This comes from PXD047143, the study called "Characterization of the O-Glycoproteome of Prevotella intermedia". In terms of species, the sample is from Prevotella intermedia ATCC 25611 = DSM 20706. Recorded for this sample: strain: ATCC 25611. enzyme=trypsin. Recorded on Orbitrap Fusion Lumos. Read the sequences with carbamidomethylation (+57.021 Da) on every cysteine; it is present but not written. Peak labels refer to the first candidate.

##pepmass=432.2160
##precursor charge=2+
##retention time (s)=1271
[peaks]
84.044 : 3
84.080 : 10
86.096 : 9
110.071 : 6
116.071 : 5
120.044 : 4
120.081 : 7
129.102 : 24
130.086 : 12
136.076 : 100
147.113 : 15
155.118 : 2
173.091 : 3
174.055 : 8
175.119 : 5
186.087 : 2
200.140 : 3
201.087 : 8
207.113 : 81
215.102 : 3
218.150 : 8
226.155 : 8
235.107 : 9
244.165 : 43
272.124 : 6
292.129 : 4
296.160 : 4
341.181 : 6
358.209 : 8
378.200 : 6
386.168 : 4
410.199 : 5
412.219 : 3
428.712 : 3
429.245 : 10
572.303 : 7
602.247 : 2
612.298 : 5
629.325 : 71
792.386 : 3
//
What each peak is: 147.113 y1, 244.165 y2, 358.209 y3, 429.245 y4, 572.303 y5, 629.325 y6, 792.386 y7, 235.107 b2, 292.129 b3, 129.102 y1-H2O, 130.086 y1-NH3, 226.155 y2-H2O, 341.181 y3-NH3, 412.219 y4-NH3, 612.298 y6-NH3, 207.113 a2, 173.091 int(GE[Methyl]-CO), 186.087 int(AN), 201.087 int(GE[Methyl]), 215.102 int(E[Methyl]A), 272.124 int(GE[Methyl]A), 386.168 int(GE[Methyl]AN), 84.080 imm(K-NH3), 136.076 imm(Y)
Best match: AYGE[Methyl]ANPK
Probability correct: 90%
Close rivals: -
Mods: methylation on E4; Formula: C38H58N10O13; Precursor error: -1.2 ppm; Backbone bonds with an ion: 7 of 7; Precursor neutral mass: 862.417 Da; Stretches of unproven order: none